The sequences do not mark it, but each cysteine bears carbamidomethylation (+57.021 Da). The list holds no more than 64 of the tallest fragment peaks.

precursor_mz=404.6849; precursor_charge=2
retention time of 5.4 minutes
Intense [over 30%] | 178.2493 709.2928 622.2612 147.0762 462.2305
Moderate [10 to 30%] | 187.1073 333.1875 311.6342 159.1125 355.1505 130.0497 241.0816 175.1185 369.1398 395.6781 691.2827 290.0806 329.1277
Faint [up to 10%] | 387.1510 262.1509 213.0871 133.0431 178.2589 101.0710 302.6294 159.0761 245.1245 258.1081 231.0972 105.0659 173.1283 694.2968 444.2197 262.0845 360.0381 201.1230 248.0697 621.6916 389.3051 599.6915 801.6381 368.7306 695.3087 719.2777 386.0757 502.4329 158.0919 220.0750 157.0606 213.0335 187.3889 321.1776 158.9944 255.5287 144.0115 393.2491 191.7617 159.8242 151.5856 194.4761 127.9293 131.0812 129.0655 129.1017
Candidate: VSCESAR
Assignment confidence: tentative
Alternatives: VSECSAR - speculative
The order of two neighbouring residues is in doubt.
Measured neutral mass: 807.355 Da
Annotated peaks (top candidate):
- 131.0812: internal-SA-CO
- 133.0431: imm C(cam)
- 158.0919: y1-NH3
- 159.0761: internal-SA
- 159.1125: a2
- 175.1185: y1
- 187.1073: b2
- 220.0750: internal-SC-CO
- 248.0697: internal-SC
- 262.0845: internal-CE-CO
- 290.0806: internal-CE
- 302.6294: y5-H2O(2+)
- 311.6342: y5(2+)
- 329.1277: b3-H2O
- 333.1875: y3
- 355.1505: y6(2+)
- 395.6781: p-H2O(2+)
- 444.2197: y4-H2O
- 462.2305: y4
- 622.2612: y5
- 691.2827: y6-H2O
- 709.2928: y6

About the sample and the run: The biological material was derived from Homo sapiens. Digestion protease: trypsin. Instrument: Orbitrap Fusion Lumos, HCD.